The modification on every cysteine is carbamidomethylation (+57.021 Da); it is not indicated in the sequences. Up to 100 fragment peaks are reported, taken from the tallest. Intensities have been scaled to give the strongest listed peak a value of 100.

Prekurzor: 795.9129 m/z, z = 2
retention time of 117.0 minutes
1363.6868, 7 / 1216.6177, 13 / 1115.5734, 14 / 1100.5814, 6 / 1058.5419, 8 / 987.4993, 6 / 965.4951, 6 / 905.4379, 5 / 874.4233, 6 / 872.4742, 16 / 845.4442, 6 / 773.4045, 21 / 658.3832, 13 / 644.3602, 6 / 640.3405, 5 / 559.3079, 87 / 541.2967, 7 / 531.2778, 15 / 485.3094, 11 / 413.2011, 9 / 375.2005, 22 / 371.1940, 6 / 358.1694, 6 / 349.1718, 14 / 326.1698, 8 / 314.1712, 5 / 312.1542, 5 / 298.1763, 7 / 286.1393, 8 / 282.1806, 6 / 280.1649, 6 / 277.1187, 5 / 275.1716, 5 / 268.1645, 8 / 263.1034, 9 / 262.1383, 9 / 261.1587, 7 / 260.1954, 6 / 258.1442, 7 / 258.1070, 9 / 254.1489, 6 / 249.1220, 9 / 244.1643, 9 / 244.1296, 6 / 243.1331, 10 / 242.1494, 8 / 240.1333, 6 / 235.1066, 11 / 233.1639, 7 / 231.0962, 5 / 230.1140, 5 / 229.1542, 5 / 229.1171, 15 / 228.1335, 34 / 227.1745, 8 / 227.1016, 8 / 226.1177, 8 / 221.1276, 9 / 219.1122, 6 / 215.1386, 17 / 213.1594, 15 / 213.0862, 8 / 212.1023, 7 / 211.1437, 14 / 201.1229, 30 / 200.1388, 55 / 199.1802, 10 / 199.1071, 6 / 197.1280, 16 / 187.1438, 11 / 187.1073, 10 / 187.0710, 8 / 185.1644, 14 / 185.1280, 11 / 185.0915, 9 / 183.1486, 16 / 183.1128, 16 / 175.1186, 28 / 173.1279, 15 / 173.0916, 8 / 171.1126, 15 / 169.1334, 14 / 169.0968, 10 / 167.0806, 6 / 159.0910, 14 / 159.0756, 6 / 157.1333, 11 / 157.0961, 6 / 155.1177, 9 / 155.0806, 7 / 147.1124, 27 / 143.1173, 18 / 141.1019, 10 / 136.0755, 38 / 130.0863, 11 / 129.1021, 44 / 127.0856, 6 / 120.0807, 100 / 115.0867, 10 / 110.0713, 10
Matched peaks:
120.08  imm(F)
129.10  y1-H2O
130.09  y1-NH3
147.11  y1
159.09  imm(W)
200.14  a2
228.13  b2
244.13  y2-H2O
262.14  y2
280.16  int PLS-H2O
298.18  int PLS
312.15  int DVP
314.17  int VDV
349.17  y3
375.20  b3
413.20  int PLSD
541.30  y5-H2O
559.31  y5
658.38  y6
773.40  y7
872.47  y8
1058.54  y9
1115.57  y10
1216.62  y11
1363.69  y12
Top candidate: NLFTGWVDVPLSDK
ID confidence: 99%
Calculated monoisotopic mass: 1589.8090 Da
Error: +1.4 ppm
Explained intensity: 43%
Measured neutral mass: 1589.811 Da

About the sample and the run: Digestion protease: trypsin. Run on Q Exactive Plus, fragmented with HCD.